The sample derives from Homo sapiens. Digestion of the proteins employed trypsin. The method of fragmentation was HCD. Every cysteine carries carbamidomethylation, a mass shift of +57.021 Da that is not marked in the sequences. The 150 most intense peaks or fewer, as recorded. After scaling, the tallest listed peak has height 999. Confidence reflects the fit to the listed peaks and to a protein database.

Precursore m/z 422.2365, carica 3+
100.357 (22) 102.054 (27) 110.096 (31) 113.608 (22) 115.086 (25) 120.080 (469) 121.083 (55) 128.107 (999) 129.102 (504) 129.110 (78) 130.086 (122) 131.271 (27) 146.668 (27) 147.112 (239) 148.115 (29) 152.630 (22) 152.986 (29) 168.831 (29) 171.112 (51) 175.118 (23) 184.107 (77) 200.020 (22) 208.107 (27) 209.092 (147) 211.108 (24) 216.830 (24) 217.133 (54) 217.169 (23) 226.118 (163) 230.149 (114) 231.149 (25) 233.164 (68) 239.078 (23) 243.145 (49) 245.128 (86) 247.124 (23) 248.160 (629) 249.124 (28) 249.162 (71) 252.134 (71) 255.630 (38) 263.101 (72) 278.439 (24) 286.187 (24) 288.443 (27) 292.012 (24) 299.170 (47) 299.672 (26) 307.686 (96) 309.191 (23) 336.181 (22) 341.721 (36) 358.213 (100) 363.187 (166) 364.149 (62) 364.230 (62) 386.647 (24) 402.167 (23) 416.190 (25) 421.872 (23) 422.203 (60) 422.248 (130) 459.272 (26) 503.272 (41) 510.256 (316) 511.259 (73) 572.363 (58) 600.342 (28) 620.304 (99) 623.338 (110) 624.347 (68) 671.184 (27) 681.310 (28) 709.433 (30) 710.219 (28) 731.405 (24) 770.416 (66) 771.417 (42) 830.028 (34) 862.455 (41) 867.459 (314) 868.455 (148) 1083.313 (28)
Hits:
  (ac)-LNKPFLFDTK (confidence 99%)
Modifications: acetylation on the N-terminus
Precursor error: +1.1 ppm
Matched intensity: 70%
From protein: Calnexin (CANX, P27824)
Residues: 135-144
Taxon: Homo sapiens
Precursor neutral mass: 1263.688 Da
Residues the ladder does not order: L1-K3, P4-F5
Fragment assignments:
120.080  F immonium
121.083  F immonium+i
128.107  a1
129.102  y1-H2O
129.110  a1+i
130.086  y1-NH3
147.112  y1
148.115  y1+i
217.133  int. PF-CO
230.149  y2-H2O
243.145  int. NK
245.128  int. PF
248.160  y2
249.162  y2+i
252.134  b2-H2O
255.630  y4^2
263.101  int. FD
358.213  int. PFL
363.187  y3
364.149  int. FDT
510.256  y4
511.259  y4+i
620.304  int. PFLFD
623.338  y5
624.347  y5+i
867.459  y7
868.455  y7+i